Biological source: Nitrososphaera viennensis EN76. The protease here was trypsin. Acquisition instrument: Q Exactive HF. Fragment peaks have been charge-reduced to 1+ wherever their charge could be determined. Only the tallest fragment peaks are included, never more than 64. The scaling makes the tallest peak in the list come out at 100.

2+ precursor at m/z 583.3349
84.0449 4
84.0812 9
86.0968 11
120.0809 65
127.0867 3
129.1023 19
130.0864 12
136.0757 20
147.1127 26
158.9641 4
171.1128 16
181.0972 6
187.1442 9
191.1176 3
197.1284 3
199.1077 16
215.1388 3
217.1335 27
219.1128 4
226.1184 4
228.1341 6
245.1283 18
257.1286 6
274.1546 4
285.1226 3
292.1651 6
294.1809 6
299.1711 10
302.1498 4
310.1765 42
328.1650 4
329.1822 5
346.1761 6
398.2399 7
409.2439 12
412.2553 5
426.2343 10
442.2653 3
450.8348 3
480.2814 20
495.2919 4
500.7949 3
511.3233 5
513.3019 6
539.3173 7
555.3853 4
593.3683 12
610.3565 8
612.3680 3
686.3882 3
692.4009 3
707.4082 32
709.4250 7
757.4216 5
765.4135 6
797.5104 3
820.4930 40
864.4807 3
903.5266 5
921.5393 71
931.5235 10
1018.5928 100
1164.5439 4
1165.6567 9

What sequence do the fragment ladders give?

With a charge of 2+, the precursor at m/z 583.3349 amounts to 1164.655 Da as a neutral molecule.

Reading the y ions from the C-terminus, with water plus a proton (19.018) as the start:
y1 147.1127: +128.0949 = K
y2 310.1765: +163.0638 = Y
y3 409.2439: +99.0674 = V
y4 480.2814: +71.0375 = A
y5 593.3683: +113.0869 = L/I
y6 707.4082: +114.0399 = N
y7 820.4930: +113.0848 = L/I
y8 921.5393: +101.0463 = T
y9 1018.5928: +97.0535 = P
The last y ion falls 147.07 short of MH+, which corresponds to F

b-ion series, N-terminus onward, starting at 1.007 (a proton):
b2 245.1283: +244.1210 = a gap that could be F + P, or L/I + M
b3 346.1761: +101.0478 = T
b? 686.3882: +340.2121 = an unread stretch
b? 757.4216: +71.0334 = A
How far from the last b ion to MH+ minus water? 390.23 = an unread stretch

Peptide match FPTLNIAVYK; calc. mass 1164.654 Da. The steps do not tell L from I, so the letters chosen there are not shown by the ladders.

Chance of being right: 99%
Marked peaks: 84.08 = imm. K-NH3 | 86.10 = imm. L/I | 120.08 = imm. F | 129.10 = y1-H2O | 130.09 = y1-NH3 | 136.08 = imm. Y | 147.11 = y1 | 171.11 = AV internal | 181.10 = PT-H2O internal | 187.14 = TL-CO internal | 197.13 = TL-H2O internal | 199.11 = PT internal | 215.14 = TL internal | 217.13 = a2 | 228.13 = LN internal | 245.13 = b2 | 292.17 = y2-H2O | 299.17 = NIA internal | 310.18 = y2 | 328.17 = b3-H2O | 329.18 = TLN internal | 346.18 = b3 | 398.24 = NIAV internal | 409.24 = y3 | 412.26 = LNIA internal | 426.23 = PTLN internal | 442.27 = TLNI internal | 480.28 = y4 | 500.79 = y9-H2O 2+ | 539.32 = PTLNI internal | 593.37 = y5 | 610.36 = PTLNIA internal | 686.39 = b6 | 707.41 = y6 | 757.42 = b7 | 820.49 = y7 | 903.53 = y8-H2O | 921.54 = y8 | 1018.59 = y9 | 1165.66 = prec